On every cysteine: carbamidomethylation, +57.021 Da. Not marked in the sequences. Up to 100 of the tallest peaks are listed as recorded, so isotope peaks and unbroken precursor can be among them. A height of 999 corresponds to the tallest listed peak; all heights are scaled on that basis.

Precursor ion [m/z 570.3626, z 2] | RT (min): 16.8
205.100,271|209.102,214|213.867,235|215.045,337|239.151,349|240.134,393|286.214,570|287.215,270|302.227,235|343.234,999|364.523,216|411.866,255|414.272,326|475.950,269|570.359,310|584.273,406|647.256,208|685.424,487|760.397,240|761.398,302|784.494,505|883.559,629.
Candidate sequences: {"KQVVAK(lac)APVK": "highly likely"}
Modifications: lactylation on K6; Formula: C52H94N14O14; Monoisotopic mass: 1138.7074 Da; Mass error: +2.9 ppm; Explained intensity: 50%; Bonds covered: 5 of 9; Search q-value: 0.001; Protein: Nucleolar and coiled-body phosphoprotein 1 (NOLC1, Q14978); Location: 246-255; Taxon: Homo sapiens; Precursor neutral mass: 1138.711 Da; Order not shown by the fragments: K1-Q2, A5-K6, P8-K10
Peaks accounted for: 239.151: b2-H2O, 240.134: b2-NH3, 343.234: y3, 414.272: y4, 570.359: p++, 685.424: y6, 784.494: y7, 883.559: y8

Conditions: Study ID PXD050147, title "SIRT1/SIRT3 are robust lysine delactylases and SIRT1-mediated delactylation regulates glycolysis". Sample source (organism): Homo sapiens. Proteins were cut into peptides with trypsin. Peptides were fragmented with HCD and the spectra were recorded on Q Exactive HF.